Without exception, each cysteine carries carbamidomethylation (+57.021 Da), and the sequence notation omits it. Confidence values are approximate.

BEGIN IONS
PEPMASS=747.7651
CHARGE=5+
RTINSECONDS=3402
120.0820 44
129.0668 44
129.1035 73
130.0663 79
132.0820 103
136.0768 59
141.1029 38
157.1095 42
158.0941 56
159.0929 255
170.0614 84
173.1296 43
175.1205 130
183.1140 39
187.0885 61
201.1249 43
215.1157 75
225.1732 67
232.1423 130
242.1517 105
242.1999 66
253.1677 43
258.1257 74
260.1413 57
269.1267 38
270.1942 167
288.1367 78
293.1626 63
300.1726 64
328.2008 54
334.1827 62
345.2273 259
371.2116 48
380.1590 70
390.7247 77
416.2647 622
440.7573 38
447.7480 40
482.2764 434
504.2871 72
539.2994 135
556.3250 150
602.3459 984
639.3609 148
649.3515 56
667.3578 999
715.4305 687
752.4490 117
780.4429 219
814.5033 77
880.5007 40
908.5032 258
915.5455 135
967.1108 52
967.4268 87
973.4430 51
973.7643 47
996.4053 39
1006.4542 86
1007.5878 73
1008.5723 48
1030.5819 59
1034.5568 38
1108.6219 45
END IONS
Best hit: RLPDGQLQVTWEDSTTGK(ac)EDTGTFDTVLWAIGR
Probability correct: 90%
Alternative assignments: none
Mods: acetylation on K18 | Precursor mass error: -8.9 ppm | Explained intensity: 83% | Cleavages seen: 17 of 32 | From protein: Thioredoxin reductase 2, mitochondrial (TXNRD2, Q9NNW7) | Organism: Homo sapiens | Residues whose order the peaks leave open: R1-L2, P3-D4, W11-F24
Peaks accounted for: imm(F) = 120.0820; y1-H2O = 157.1095; y1-NH3 = 158.0941; imm(W) = 159.0929; internal-VT-CO = 173.1296; y1 = 175.1205; internal-VT-H2O = 183.1140; internal-VT = 201.1249; y2-NH3 = 215.1157; y2 = 232.1423; internal-QL = 242.1517; a2 = 242.1999; b2-NH3 = 253.1677; internal-WA = 258.1257; internal-TW-CO = 260.1413; b2 = 270.1942; internal-TW = 288.1367; y5-NH3++ = 293.1626; internal-LW = 300.1726; y3-NH3 = 328.2008; b6++ = 334.1827; y3 = 345.2273; internal-LWA = 371.2116; b7++ = 390.7247; y4 = 416.2647; b4 = 482.2764; b9++ = 504.2871; b5 = 539.2994; y5 = 602.3459; a6 = 639.3609; b6-H2O = 649.3515; b6 = 667.3578; y6 = 715.4305; a7 = 752.4490; b7 = 780.4429; y7 = 814.5033; b8 = 908.5032; y8 = 915.5455; y9 = 1030.5819; b10 = 1108.6219

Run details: This one is from Homo sapiens. The protease used was trypsin. Fragmentation by HCD.